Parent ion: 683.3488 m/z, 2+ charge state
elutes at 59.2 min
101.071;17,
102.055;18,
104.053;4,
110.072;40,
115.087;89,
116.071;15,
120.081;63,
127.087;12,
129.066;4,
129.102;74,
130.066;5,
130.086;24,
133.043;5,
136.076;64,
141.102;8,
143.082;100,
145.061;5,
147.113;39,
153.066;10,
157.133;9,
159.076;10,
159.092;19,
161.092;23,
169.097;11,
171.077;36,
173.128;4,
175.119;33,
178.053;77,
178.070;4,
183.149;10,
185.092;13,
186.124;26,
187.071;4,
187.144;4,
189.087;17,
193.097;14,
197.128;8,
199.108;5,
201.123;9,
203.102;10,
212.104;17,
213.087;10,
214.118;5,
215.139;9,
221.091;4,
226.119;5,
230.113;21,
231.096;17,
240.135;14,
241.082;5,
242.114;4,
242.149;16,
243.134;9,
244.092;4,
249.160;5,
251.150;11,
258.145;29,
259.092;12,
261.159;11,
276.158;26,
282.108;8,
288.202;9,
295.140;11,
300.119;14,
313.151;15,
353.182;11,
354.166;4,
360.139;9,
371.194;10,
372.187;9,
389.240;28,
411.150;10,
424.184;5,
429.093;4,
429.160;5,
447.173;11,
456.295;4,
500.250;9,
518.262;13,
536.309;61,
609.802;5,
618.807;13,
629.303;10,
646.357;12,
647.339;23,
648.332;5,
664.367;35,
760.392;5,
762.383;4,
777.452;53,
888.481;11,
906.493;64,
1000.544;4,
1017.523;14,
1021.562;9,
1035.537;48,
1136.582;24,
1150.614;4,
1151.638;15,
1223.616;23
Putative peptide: AASTEELQFLEK
Estimated confidence: high
Theoretical neutral mass: 1364.6824 Da | Mass error: +0.5 ppm | Cleavages seen: 10 of 11 | Protein: GPI transamidase component PIG-S (DPMN_167183, A0A9D4F096) | Protein positions: 103-114 | Protein's organism: Dreissena polymorpha | Stretches of unproven order: none
Peak identities: b2 (143.08), a2 (115.09), y1-H2O (129.10), y7 (906.49), F immonium (120.08), y4 (536.31), y6 (777.45), y8 (1035.54), y1 (147.11), internal ST-H2O (171.08), y5 (664.37), y2-H2O (258.15), y3 (389.24), y2 (276.16), y1-NH3 (130.09), y9 (1136.58), internal ST-CO (161.09), y5-NH3 (647.34), y10 (1223.62), b3 (230.11), E immonium (102.06), Q immonium (101.07), internal ST (189.09), internal TE (231.10), b3-H2O (212.10), internal LQ (242.15), b4-H2O (313.15), y8-H2O (1017.52), internal ELQF (518.26), internal EE (259.09), y5-H2O (646.36), internal FL (261.16), y7-H2O (888.48), internal ELQ-H2O (353.18), internal STEE (447.17), internal AS (159.08), internal TE-CO (203.10), internal ELQ (371.19), internal TE-H2O (213.09), internal EL (243.13), internal TEE (360.14), internal EL-CO (215.14), internal EE-H2O (241.08)

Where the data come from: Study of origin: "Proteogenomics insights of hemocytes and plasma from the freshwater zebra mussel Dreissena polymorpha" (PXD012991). Source species: Dreissena polymorpha. Protease used: trypsin. Acquired on Q Exactive.